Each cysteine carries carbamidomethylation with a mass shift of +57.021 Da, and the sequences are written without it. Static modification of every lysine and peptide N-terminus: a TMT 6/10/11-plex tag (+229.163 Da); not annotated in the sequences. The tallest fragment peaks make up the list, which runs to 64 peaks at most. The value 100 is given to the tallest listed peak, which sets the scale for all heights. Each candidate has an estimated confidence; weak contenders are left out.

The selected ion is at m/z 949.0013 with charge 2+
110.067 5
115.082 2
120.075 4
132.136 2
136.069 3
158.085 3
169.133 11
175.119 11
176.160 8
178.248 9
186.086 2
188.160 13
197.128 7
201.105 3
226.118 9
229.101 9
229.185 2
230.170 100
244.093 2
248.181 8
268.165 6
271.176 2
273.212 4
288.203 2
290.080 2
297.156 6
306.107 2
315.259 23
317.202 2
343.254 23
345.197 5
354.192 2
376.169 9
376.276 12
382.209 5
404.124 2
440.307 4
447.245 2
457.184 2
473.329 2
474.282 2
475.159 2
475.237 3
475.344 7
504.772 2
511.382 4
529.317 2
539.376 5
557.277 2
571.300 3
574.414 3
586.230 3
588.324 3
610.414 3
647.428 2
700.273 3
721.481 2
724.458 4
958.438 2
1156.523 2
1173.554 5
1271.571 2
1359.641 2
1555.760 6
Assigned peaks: y1 +R 175.12, y2 +L 288.20, y3 +W 474.28, y4 +N 588.32, y9 1173.55, b1 +L 343.25, b2 +P 440.31, b3 +V 539.38, b4 +A 610.41, b5 +N 724.46, y2-NH3 271.18, y4-NH3 571.30, y9-NH3 1156.52, a1 315.26, a3 511.38, PVA internal 268.17, PQA internal 297.16, PVAN internal 382.21, CEN internal 404.12, PQAC internal 457.18, ACEN internal 475.16, PQACE internal 586.23, PQACEN internal 700.27, intact tag 230.17
First choice: LPVANPQACENWLR (99%)
Modified residues: only the fixed ones
Calculated monoisotopic mass: 1895.9879 Da
Mass error: +0.1 ppm
Cleavages seen: 9 of 13
Source protein: Complement C1r subcomponent (C1R, P00736)
Protein positions: 612-625
Observed mass: 1895.988 Da
Residues the ladder does not order: P6-E10

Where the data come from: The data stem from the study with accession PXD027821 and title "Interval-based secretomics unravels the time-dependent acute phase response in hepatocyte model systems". The biological source of the sample is Homo sapiens. Sample details: material: secretome (cell culture supernatant). The peptides come from proteins digested with trypsin. Mass spectrometer: Q Exactive.